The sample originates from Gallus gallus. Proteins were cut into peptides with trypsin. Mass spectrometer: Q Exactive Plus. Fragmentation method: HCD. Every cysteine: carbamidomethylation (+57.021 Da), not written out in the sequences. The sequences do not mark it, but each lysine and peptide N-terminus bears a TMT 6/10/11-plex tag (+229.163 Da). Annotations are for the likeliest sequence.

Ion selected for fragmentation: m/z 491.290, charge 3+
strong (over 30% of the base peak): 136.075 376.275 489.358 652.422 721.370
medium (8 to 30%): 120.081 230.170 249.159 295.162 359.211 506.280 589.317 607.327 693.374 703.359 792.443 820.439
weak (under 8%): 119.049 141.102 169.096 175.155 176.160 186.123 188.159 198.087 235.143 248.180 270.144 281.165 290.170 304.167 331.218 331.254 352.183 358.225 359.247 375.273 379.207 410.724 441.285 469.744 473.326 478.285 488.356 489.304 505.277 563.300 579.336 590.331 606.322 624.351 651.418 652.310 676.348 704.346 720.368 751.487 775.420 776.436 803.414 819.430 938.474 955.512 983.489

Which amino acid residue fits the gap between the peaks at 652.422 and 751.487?
They sit 99.065 apart, and that matches valine (V) (residue mass 99.068).

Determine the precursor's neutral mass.
1470.848 Da, i.e. (m/z − 1.00728) × 3.

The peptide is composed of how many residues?
Length: 8 residues.

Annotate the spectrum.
[(376.28, "y1+ +K"), (489.36, "y2+ +I"), (652.42, "y3+ +Y"), (751.49, "y4+ +V"), (359.21, "b1+ +E"), (506.28, "b2+ +F"), (607.33, "b3+ +T"), (721.37, "b4+ +N"), (820.44, "b5+ +V"), (359.25, "y1-NH3+"), (589.32, "b3-H2O+"), (703.36, "b4-H2O+"), (704.35, "b4-NH3+"), (803.41, "b5-NH3+"), (331.22, "a1+"), (478.29, "a2+"), (579.34, "a3+"), (693.37, "a4+"), (792.44, "a5+"), (120.08, "imm. F"), (136.08, "imm. Y"), (230.17, "intact tag")]

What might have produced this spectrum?
EFTNVYIK
Certainty: almost certain, 99%